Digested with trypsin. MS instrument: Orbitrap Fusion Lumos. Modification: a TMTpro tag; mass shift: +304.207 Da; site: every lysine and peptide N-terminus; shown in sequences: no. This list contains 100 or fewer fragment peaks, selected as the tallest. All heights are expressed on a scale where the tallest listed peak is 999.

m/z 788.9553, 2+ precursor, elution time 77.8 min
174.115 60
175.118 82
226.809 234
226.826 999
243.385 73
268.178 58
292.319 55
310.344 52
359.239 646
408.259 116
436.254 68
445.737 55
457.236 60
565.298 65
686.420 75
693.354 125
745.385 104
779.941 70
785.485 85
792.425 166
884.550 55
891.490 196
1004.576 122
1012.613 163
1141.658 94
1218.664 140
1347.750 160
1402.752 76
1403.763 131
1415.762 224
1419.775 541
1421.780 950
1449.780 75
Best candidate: MEQVVIVDAIR (firm)
Calculated mass: 1575.8979 Da | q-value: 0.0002
Peak identities: 175.118 (y1), 359.239 (y3), 408.259 (a1), 436.254 (b1), 457.236 (y4-NH3), 565.298 (b2), 686.420 (y6), 693.354 (b3), 779.941 (precursor-H2O^2), 785.485 (y7), 792.425 (b4), 884.550 (y8), 891.490 (b5), 1004.576 (b6), 1012.613 (y9), 1141.658 (y10), 1218.664 (b8)